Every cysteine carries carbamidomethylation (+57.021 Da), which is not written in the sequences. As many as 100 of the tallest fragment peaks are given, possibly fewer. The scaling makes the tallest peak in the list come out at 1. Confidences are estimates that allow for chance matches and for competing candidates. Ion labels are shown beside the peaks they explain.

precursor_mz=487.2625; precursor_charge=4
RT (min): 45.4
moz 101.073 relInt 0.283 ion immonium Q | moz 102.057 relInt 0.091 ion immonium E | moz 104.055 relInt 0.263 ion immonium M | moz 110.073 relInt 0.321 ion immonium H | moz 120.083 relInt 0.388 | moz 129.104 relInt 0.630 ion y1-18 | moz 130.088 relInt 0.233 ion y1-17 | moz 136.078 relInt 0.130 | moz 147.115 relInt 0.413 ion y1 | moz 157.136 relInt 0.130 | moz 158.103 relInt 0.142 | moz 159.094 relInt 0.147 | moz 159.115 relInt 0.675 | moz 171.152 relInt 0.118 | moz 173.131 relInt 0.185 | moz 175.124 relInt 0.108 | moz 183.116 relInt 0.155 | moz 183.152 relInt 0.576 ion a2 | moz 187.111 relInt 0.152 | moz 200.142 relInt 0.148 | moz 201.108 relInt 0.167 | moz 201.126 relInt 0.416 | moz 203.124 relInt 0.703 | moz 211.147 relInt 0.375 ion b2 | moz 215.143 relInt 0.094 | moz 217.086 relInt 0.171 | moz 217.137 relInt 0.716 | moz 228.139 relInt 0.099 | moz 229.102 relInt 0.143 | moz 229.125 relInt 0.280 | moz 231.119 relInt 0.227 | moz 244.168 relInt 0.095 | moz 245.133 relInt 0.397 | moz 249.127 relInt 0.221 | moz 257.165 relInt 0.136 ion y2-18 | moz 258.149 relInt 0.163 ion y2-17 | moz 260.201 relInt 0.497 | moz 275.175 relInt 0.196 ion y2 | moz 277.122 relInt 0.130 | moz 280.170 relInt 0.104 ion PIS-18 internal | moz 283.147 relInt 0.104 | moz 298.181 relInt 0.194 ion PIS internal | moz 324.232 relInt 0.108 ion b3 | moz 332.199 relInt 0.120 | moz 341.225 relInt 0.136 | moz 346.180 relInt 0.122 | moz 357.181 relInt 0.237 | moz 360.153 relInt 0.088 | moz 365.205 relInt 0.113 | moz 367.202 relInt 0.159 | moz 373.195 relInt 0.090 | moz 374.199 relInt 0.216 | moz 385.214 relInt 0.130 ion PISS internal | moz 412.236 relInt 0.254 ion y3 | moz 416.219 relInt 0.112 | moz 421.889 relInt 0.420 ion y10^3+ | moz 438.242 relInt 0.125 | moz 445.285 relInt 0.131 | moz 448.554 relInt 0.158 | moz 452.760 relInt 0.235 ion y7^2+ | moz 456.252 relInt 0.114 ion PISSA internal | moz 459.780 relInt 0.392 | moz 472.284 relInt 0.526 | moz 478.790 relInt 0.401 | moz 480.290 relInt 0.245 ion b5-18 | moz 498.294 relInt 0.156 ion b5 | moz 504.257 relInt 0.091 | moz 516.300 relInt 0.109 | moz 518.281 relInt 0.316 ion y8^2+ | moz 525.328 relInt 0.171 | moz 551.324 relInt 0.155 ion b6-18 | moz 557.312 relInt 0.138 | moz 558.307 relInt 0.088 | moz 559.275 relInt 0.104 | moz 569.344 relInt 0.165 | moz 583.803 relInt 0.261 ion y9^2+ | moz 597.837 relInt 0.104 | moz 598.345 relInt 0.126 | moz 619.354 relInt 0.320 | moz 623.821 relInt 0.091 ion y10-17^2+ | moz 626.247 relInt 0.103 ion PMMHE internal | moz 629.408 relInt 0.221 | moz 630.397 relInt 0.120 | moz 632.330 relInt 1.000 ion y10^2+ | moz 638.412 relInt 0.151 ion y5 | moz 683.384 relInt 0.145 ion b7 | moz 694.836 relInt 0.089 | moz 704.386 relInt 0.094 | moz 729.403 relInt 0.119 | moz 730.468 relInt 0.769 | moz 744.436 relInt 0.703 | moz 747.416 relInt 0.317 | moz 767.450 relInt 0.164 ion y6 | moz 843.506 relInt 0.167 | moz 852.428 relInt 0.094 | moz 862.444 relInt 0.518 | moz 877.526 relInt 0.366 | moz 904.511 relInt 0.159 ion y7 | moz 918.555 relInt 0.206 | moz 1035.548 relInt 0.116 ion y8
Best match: LPISSANPMMHEIIHQK - almost certain, 99%
Molecular formula: C85H140N24O24S2; Monoisotopic mass: 1944.9914 Da; Mass error: +15.1 ppm; Intensity explained: 35%; Bonds covered: 12 of 16; Protein match: Ribosome biogenesis GTPase A (ylqF, A0A1D2LWK7); Residues: 35-51; Taxon: Brochothrix thermosphacta; Measured neutral mass: 1945.021 Da; Order not fixed by the main ion series: L1-P2, A6-N7

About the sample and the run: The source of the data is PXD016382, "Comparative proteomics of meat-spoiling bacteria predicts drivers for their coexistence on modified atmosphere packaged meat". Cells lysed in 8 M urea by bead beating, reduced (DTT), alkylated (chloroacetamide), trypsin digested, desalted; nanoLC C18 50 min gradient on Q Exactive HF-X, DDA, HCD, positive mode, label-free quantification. Sample details: material: bacterial cells; medium: meat simulation medium; time: exponential growth phase. Digestion enzyme: trypsin. MS instrument: Q Exactive HF-X | fragmentation: HCD.